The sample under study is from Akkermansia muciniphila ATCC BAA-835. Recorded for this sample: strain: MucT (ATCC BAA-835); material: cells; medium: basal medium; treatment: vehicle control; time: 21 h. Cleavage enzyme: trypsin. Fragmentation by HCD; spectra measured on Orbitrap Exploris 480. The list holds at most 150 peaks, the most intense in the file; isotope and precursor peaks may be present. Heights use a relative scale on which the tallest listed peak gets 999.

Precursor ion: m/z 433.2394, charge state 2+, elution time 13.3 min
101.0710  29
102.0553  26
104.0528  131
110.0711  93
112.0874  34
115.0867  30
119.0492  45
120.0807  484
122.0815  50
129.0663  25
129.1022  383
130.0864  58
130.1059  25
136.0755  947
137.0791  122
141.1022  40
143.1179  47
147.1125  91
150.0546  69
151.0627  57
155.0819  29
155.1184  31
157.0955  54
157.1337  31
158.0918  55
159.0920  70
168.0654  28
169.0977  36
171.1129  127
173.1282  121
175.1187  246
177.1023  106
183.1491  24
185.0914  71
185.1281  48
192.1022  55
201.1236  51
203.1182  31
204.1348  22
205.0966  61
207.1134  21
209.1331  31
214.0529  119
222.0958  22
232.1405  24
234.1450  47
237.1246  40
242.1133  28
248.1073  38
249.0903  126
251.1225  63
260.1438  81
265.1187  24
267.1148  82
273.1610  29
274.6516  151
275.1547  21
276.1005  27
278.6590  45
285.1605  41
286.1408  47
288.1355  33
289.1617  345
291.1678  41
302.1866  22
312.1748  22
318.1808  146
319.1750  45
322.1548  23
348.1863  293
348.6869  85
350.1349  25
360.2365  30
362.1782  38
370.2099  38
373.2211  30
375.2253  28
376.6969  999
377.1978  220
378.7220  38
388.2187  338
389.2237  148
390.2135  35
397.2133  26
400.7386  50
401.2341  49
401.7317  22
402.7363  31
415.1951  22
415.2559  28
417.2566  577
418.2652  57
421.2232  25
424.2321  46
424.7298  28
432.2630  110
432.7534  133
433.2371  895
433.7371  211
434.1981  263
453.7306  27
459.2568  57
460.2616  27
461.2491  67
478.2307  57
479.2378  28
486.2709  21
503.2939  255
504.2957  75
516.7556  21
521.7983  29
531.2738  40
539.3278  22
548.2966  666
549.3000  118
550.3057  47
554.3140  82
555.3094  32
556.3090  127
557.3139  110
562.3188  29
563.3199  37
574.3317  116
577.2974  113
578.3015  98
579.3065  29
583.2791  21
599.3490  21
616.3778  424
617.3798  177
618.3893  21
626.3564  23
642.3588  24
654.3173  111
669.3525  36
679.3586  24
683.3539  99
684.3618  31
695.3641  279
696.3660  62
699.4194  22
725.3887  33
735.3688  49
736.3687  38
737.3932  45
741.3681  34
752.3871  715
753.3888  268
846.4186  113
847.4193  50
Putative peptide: IGFMKGGR (99%)
Modified residues: none; Formula: C38H64N12O9S; Theoretical neutral mass: 864.4640 Da; Cleavages seen: 7 of 7; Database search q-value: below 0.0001; From protein: Sulfatase (Amuc_0121, B2ULS2); Organism: Akkermansia muciniphila
Fragment matches: 104.0528 (imm. M), 112.0874 (imm. R-NH3), 120.0807 (imm. F), 143.1179 (a2), 158.0918 (y1-NH3), 171.1129 (b2), 175.1187 (y1), 177.1023 (int(GF-CO)), 205.0966 (int(GF)), 209.1331 (y4²⁺), 232.1405 (y2), 260.1438 (int(MK)), 274.6516 (y5²⁺), 275.1547 (y5²⁺+i), 289.1617 (y3), 318.1808 (b3), 348.1863 (y6²⁺), 348.6869 (y6²⁺+i), 376.6969 (y7²⁺), 377.1978 (y7²⁺+i), 417.2566 (y4), 424.2321 (parent-H2O²⁺), 424.7298 (parent-H2O²⁺+i), 433.2371 (parent²⁺), 433.7371 (parent²⁺+i), 531.2738 (y5-NH3), 548.2966 (y5), 549.3000 (y5+i), 550.3057 (y5+2i), 695.3641 (y6), 696.3660 (y6+i), 752.3871 (y7), 753.3888 (y7+i)
Apparently also in the isolation window: KYADVYPAPGSK (3+), giving 147.1125 (y1), 234.1450 (y2), 291.1678 (y3), 388.2187 (y4), 459.2568 (y5), 478.2307 (b4), 556.3090 (y6), 577.2974 (b5)